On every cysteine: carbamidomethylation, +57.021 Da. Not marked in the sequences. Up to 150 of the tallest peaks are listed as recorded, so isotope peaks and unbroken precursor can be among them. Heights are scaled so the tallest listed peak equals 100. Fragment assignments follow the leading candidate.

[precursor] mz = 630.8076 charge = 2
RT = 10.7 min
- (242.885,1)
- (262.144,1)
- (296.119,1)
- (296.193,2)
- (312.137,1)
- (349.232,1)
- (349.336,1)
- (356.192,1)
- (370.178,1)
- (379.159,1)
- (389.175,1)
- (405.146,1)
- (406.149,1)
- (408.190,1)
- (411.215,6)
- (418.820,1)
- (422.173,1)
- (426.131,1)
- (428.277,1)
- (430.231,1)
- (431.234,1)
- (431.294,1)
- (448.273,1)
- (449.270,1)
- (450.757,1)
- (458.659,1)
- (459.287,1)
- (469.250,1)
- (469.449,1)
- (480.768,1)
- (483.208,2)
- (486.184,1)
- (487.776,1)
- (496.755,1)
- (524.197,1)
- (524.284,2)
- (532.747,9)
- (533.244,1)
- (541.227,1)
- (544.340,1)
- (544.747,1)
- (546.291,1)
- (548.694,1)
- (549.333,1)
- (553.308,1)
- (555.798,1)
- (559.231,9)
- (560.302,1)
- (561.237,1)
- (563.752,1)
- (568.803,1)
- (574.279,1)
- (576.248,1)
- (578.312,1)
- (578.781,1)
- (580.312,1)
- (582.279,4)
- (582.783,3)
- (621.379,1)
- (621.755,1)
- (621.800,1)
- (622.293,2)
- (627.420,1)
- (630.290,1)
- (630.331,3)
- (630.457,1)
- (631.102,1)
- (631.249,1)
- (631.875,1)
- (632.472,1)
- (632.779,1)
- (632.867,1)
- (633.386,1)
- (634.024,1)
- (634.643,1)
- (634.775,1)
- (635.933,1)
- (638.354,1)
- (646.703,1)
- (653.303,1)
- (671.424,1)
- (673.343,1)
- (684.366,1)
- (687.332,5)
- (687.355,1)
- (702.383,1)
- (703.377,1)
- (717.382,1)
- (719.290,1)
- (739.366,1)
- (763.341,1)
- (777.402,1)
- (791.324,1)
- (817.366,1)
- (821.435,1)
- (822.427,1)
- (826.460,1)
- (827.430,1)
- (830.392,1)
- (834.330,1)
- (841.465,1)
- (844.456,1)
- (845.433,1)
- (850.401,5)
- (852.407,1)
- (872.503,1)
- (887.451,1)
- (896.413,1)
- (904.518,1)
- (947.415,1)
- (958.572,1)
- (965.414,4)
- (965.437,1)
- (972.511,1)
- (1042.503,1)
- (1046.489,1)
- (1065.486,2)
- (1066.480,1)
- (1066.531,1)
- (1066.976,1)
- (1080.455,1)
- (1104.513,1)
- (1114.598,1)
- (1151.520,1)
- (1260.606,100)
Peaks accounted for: y2 = 262.14 | b3 = 296.19 | y3-17 = 405.15 | b7-18^2 = 411.22 | y3 = 422.17 | y7^2 = 483.21 | y8^2 = 532.75 | y8^2 13C = 533.24 | y4-18 = 541.23 | a5 = 546.29 | y4 = 559.23 | b5 = 574.28 | y9^2 = 582.28 | y9^2 13C = 582.78 | prec-18^2 = 621.80 | prec-17^2 = 622.29 | b6-18 = 684.37 | y5 = 687.33 | b6 = 702.38 | b7-18 = 821.44 | y6 = 850.40 | y7-18 = 947.42 | y7 = 965.44 | y8-18 = 1046.49 | prec = 1260.61
Candidates:
#1 PVVDYKHCSR (confident, 99%)
Chemical formula: C54H85N17O16S; Precursor mass error: -5.9 ppm; Cleavages seen: 8 of 9; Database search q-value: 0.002; Protein match: Chymotrypsin-like elastase family member 3A (CELA3A, P09093); Position in protein: 181-190; Organism: Homo sapiens; Residues whose order the peaks leave open: S9-R10

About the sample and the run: Protease for the digest: trypsin.